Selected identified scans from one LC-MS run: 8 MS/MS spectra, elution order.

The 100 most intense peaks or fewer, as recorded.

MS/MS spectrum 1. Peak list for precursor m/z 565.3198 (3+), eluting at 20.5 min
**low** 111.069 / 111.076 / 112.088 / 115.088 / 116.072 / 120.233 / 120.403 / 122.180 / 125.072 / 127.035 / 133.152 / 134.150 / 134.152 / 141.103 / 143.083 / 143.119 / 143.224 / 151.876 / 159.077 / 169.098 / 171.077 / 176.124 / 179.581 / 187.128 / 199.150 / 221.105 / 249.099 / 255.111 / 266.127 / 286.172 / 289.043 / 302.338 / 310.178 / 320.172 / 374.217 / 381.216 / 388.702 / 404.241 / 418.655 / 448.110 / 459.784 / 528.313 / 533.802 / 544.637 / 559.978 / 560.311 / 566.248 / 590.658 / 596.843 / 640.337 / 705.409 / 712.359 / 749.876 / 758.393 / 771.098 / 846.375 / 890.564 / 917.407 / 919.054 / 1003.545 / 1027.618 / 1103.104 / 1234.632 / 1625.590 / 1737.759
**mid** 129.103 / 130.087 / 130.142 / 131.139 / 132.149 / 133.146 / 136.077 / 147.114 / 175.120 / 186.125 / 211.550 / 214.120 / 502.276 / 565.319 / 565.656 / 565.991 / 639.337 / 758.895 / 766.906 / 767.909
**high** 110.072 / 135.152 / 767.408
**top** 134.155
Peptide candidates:
- [+304.2071]-RFGGPVHHQAQR - fairly confident, 90%
Ions assigned: imm. H (110.072); imm. H M+1 (111.076); imm. R-NH3 (112.088); reporter ion (130.142); reporter ion (131.139); reporter ion (132.149); reporter ion (133.146); reporter ion (133.152); reporter ion (134.150); reporter ion (134.152); reporter ion (134.155); reporter ion (135.152); y1 (175.120); y1 M+1 (176.124); y5²⁺ (320.172); y3 (374.217); y6²⁺ (388.702); b6²⁺ (459.784); y4 (502.276); b7²⁺ (528.313); parent³⁺ (565.319); parent³⁺ M+1 (565.656); parent³⁺ M+2 (565.991); b8²⁺ (596.843); y5 (639.337); y5 M+1 (640.337); b4-NH3 (705.409)

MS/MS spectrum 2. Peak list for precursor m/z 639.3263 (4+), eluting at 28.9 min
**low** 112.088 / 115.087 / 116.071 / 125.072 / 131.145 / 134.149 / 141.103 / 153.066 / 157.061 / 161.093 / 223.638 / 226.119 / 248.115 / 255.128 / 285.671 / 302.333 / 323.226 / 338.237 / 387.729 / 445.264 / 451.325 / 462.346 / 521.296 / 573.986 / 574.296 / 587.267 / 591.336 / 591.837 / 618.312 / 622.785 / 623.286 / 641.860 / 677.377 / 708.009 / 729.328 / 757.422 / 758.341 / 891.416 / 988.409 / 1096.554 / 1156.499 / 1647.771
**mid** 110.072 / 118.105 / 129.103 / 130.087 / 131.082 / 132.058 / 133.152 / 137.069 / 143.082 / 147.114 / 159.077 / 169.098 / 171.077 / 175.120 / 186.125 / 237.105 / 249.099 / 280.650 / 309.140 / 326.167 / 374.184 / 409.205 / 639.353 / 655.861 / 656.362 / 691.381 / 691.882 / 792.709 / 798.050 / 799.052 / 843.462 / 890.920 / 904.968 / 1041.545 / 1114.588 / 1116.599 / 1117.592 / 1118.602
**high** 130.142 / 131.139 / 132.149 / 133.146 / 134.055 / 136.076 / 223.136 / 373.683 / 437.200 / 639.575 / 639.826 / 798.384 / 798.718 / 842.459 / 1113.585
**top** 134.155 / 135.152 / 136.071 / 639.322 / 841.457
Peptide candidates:
- [+304.2071]-ESPRPPAAAEAPAGSDGEDGGRR - confident, 99%
Ions assigned: imm. R-NH3 (112.088); reporter ion (130.142); reporter ion (131.139); reporter ion (131.145); reporter ion (132.149); reporter ion (133.146); reporter ion (133.152); reporter ion (134.149); reporter ion (134.155); reporter ion (135.152); y1 (175.120); y4²⁺ (223.136); y4²⁺ M+1 (223.638); int. PAG (226.119); y5²⁺ (280.650); y7²⁺ (373.683); y7²⁺ M+1 (374.184); b4²⁺ (387.729); y4 (445.264); b2 (521.296); y12²⁺ (587.267); b9²⁺ (591.336); b9²⁺ M+1 (591.837); y13²⁺ (622.785); y13²⁺ M+1 (623.286); parent⁴⁺ (639.322); parent⁴⁺ M+1 (639.575); parent⁴⁺ M+2 (639.826); b10²⁺ (655.861); b10²⁺ M+1 (656.362); b11²⁺ (691.381); b11²⁺ M+1 (691.882); y7-NH3 (729.328); b4-NH3 (757.422); y16²⁺ (758.341); y19²⁺ (890.920); y19²⁺ M+1 (891.416); b16²⁺ (904.968); y10-NH3 (988.409); y12-NH3 (1156.499)

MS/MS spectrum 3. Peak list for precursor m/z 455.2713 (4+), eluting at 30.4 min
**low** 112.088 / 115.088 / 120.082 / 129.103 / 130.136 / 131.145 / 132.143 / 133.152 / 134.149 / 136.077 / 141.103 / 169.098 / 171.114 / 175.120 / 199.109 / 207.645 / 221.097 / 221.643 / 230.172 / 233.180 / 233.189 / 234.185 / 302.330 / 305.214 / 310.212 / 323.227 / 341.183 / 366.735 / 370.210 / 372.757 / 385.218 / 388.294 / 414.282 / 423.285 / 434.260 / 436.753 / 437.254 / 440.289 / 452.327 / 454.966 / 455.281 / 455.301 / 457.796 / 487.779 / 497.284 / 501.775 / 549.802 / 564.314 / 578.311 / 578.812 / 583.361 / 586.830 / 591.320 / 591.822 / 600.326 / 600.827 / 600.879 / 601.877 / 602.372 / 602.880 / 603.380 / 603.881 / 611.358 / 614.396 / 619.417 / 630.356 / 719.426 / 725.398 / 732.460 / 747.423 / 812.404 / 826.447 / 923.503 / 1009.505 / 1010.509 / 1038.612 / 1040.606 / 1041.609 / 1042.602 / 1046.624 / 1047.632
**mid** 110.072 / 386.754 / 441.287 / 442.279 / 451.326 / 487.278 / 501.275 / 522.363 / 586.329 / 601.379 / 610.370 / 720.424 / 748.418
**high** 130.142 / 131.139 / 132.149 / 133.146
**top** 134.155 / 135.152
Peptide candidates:
- [+304.2071]-EGRPQEPTPAK[+304.2071] - confident, 99%
Ions assigned: imm. R-NH3 (112.088); reporter ion (130.136); reporter ion (130.142); reporter ion (131.139); reporter ion (131.145); reporter ion (132.143); reporter ion (132.149); reporter ion (133.146); reporter ion (133.152); reporter ion (134.149); reporter ion (134.155); reporter ion (135.152); y3²⁺ (310.212); b1 (434.260); b5²⁺ (436.753); b5²⁺ M+1 (437.254); y1 (451.326); y1 M+1 (452.327); b6²⁺ (501.275); b6²⁺ M+1 (501.775); y2 (522.363); b7²⁺ (549.802); b8-H2O²⁺ (591.320); b8-H2O²⁺ M+1 (591.822); b8²⁺ (600.326); b8²⁺ M+1 (600.827); y3 (619.417); b3-NH3 (630.356)

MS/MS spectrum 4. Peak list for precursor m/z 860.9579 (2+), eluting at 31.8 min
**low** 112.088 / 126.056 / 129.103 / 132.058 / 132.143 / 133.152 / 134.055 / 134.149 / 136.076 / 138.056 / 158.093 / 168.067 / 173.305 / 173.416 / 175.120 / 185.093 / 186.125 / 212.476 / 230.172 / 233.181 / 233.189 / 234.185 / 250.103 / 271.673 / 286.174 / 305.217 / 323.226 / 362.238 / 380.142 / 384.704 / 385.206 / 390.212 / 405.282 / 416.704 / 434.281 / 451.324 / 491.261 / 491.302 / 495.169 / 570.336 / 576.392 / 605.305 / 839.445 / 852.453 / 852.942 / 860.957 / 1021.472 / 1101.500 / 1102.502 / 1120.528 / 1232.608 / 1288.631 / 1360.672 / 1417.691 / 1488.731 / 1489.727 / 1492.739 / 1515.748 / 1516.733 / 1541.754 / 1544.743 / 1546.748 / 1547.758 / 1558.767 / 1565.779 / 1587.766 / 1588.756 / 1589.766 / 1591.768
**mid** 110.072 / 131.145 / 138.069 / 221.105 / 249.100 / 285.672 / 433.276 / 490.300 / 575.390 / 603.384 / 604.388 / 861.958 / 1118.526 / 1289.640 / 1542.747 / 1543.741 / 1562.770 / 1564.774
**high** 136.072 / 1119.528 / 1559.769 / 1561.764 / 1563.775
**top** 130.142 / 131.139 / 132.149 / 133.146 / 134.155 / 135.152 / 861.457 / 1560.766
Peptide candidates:
- [+304.2071]-GAGLPSQNSNTGTGR - confident, 99%
Ions assigned: imm. R-NH3 (112.088); reporter ion (130.142); reporter ion (131.139); reporter ion (131.145); reporter ion (132.143); reporter ion (132.149); reporter ion (133.146); reporter ion (133.152); reporter ion (134.149); reporter ion (134.155); reporter ion (135.152); y1-NH3 (158.093); y1 (175.120); intact tag (305.217); b1 (362.238); y4 (390.212); a2 (405.282); b2 (433.276); b2 M+1 (434.281); b3 (490.300); y5 (491.261); b3 M+1 (491.302); a4 (575.390); a4 M+1 (576.392); b4 (603.384); b4 M+1 (604.388); y6 (605.305); parent²⁺ (860.957); y10 (1021.472); y11-NH3 (1101.500); y11-NH3 M+1 (1102.502); y11 (1118.526); y13 (1288.631)

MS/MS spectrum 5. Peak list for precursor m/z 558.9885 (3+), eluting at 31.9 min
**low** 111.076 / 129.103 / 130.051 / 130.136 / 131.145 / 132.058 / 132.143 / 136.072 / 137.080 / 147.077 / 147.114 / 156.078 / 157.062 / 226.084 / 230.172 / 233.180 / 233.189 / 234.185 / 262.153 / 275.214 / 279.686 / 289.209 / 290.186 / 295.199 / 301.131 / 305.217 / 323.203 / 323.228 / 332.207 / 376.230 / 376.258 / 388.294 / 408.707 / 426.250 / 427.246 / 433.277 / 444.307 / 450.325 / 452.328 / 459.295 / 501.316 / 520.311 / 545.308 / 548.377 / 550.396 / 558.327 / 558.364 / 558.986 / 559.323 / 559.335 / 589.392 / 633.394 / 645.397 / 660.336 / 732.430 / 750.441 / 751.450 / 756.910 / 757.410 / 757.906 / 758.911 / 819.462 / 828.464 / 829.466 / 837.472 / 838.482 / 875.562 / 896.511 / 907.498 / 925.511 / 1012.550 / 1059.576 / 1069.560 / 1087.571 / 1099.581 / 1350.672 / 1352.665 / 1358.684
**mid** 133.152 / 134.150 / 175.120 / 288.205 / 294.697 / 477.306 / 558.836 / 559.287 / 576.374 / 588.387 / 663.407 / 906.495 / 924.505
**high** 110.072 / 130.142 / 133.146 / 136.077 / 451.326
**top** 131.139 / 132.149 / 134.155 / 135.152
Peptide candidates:
- [+304.2071]-ATVSSSSYHK[+304.2071] - confident, 99%
Ions assigned: imm. H (110.072); imm. H M+1 (111.076); reporter ion (130.136); reporter ion (130.142); reporter ion (131.139); reporter ion (131.145); reporter ion (132.143); reporter ion (132.149); reporter ion (133.146); reporter ion (133.152); reporter ion (134.150); reporter ion (134.155); reporter ion (135.152); imm. Y (136.077); imm. Y M+1 (137.080); y2²⁺ (294.697); y2²⁺ M+1 (295.199); int. YH (301.131); intact tag (305.217); y3²⁺ (376.230); b1 (376.258); y1 (451.326); y1 M+1 (452.328); b2-H2O (459.295); b2 (477.306); a3 (548.377); parent³⁺ (558.986); parent³⁺ M+1 (559.323); b3 (576.374); y2 (588.387); y2 M+1 (589.392); b4-H2O (645.397); b4 (663.407); b5-H2O (732.430); b5 (750.441); b5 M+1 (751.450); b6-H2O (819.462); b6 (837.472); b6 M+1 (838.482); a7 (896.511); b7-H2O (906.495); b7-H2O M+1 (907.498); b7 (924.505); b7 M+1 (925.511); y6 (1012.550); a8 (1059.576); b8-H2O (1069.560); b8 (1087.571); y7 (1099.581)

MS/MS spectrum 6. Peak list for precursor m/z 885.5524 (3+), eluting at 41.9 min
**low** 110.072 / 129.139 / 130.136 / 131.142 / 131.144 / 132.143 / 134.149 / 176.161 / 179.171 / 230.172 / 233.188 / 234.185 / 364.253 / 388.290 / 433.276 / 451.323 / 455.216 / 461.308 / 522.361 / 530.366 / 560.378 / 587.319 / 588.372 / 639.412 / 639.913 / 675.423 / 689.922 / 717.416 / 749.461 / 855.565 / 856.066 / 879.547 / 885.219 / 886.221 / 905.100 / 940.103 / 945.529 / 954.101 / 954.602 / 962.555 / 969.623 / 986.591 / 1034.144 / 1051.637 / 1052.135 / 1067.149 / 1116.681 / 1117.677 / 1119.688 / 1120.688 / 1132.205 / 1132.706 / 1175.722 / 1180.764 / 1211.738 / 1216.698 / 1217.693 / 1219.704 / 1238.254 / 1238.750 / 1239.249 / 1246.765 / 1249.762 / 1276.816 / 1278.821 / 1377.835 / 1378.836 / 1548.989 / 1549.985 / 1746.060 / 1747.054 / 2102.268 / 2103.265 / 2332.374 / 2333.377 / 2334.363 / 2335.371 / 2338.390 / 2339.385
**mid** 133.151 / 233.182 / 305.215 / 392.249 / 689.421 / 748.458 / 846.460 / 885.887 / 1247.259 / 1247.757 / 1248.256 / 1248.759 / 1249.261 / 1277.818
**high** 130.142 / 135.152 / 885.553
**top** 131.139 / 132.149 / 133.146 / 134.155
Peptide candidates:
- [+304.2071]-SPVEEVK[+304.2071]PK[+304.2071]PEAK[+304.2071] - confident, 99%
Ions assigned: reporter ion (129.139); reporter ion (130.136); reporter ion (130.142); reporter ion (131.139); reporter ion (131.142); reporter ion (131.144); reporter ion (132.143); reporter ion (132.149); reporter ion (133.146); reporter ion (133.151); reporter ion (134.149); reporter ion (134.155); reporter ion (135.152); intact tag (305.215); a1 (364.253); b1 (392.249); y1 (451.323); int. PVEE (455.216); a2 (461.308); y2 (522.361); int. K[+304.2071]P (530.366); a3 (560.378); b3 (588.372); y6²⁺ (639.412); y6²⁺ M+1 (639.913); b7²⁺ (689.421); b7²⁺ M+1 (689.922); b4 (717.416); y4 (748.458); y4 M+1 (749.461); b5 (846.460); y7²⁺ (855.565); y7²⁺ M+1 (856.066); parent-H2O³⁺ (879.547); parent³⁺ (885.553); parent³⁺ M+1 (885.887); parent³⁺ M+2 (886.221); y8²⁺ (905.100); b6 (945.529); b9²⁺ (954.101); b9²⁺ M+1 (954.602); y9²⁺ (969.623); int. PVEEVK[+304.2071] (986.591); y10²⁺ (1034.144); b11²⁺ (1067.149); y12²⁺ (1132.205); y12²⁺ M+1 (1132.706); y5 (1180.764); y6 (1277.818); y6 M+1 (1278.821); b7 (1377.835); b7 M+1 (1378.836)

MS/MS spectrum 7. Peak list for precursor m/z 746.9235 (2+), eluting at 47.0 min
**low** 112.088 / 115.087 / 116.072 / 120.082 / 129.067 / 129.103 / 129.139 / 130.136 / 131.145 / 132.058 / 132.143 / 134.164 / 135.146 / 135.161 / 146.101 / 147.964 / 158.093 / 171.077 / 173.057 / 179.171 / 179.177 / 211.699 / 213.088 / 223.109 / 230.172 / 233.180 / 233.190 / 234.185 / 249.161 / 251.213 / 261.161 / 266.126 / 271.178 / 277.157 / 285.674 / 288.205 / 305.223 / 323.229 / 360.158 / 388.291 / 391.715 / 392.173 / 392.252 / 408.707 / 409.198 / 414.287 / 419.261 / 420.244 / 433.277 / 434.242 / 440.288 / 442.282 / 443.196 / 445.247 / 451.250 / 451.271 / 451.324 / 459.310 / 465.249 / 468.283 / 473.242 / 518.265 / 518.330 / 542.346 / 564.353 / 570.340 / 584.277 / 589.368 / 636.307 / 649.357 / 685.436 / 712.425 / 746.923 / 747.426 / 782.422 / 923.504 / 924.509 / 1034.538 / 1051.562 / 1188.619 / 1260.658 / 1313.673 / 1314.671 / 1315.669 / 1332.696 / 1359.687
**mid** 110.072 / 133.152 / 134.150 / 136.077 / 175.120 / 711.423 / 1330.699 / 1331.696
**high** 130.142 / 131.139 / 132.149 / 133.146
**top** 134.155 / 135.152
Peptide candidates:
- [+304.2071]-HQPDFIYLR - confident, 99%
Ions assigned: imm. H (110.072); imm. R-NH3 (112.088); imm. F (120.082); reporter ion (129.139); reporter ion (130.136); reporter ion (130.142); reporter ion (131.139); reporter ion (131.145); reporter ion (132.143); reporter ion (132.149); reporter ion (133.146); reporter ion (133.152); reporter ion (134.150); reporter ion (134.155); reporter ion (135.146); reporter ion (135.152); reporter ion (135.161); imm. Y (136.077); y1-NH3 (158.093); y1 (175.120); y2-NH3 (271.178); y2 (288.205); int. PDF (360.158); b4²⁺ (391.715); a1 (414.287); y3-NH3 (434.242); b1 (442.282); y3 (451.271); b5²⁺ (465.249); int. PDFI (473.242); a2 (542.346); y4 (564.353); b2 (570.340); int. PDFIY (636.307); y5 (711.423); y5 M+1 (712.425); parent²⁺ (746.923); parent²⁺ M+1 (747.426); b4 (782.422); y7 (923.504); y7 M+1 (924.509); y8-NH3 (1034.538); y8 (1051.562); b7-NH3 (1188.619)

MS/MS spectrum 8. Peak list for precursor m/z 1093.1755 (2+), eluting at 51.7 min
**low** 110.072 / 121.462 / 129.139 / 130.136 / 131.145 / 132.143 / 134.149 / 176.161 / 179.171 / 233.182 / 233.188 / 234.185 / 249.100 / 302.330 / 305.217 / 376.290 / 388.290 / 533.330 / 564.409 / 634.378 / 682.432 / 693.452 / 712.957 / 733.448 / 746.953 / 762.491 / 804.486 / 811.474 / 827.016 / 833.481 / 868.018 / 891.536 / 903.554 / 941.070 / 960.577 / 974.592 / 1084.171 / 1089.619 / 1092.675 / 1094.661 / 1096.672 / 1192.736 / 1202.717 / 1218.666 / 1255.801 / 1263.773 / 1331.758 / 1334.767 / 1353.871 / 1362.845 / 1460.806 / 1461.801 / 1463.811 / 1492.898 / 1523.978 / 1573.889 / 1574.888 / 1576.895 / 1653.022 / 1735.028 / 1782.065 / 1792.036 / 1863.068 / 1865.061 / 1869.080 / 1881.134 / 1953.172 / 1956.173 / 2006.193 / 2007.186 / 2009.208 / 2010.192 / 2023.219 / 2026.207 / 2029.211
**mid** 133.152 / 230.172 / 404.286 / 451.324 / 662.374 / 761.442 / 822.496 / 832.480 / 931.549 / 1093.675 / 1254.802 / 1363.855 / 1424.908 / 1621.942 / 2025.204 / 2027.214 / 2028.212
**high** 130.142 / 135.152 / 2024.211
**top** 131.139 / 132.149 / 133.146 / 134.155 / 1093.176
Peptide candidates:
- [+304.2071]-VEEVAVK[+304.2071]EEIK[+304.2071] - confident, 99%
Ions assigned: reporter ion (129.139); reporter ion (130.136); reporter ion (130.142); reporter ion (131.139); reporter ion (131.145); reporter ion (132.143); reporter ion (132.149); reporter ion (133.146); reporter ion (133.152); reporter ion (134.149); reporter ion (134.155); reporter ion (135.152); intact tag (305.217); a1 (376.290); b1 (404.286); y1 (451.324); b2 (533.330); y2 (564.409); a3 (634.378); b3 (662.374); b7²⁺ (682.432); y3 (693.452); y7²⁺ (712.957); a4 (733.448); b8²⁺ (746.953); b4 (761.442); y8²⁺ (762.491); y4-H2O (804.486); b9²⁺ (811.474); y4 (822.496); y9²⁺ (827.016); b5 (832.480); b5 M+1 (833.481); b10²⁺ (868.018); y10²⁺ (891.536); a6 (903.554); b6 (931.549); parent-H2O²⁺ (1084.171); parent²⁺ (1093.176); parent²⁺ M+1 (1093.675); y5 (1254.802); y5 M+1 (1255.801); y6 (1353.871); b7 (1363.855); y7 (1424.908); b8 (1492.898); y8 (1523.978); b9 (1621.942); y9 (1653.022); b10 (1735.028); y10 (1782.065)

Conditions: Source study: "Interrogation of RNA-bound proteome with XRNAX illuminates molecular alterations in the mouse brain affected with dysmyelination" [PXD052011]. The sample analysed here came from Mus musculus. Sample conditions: material: whole brain. The digest was prepared with trypsin. Mass spectrometer: Q Exactive HF-X. Fragmentation method: HCD.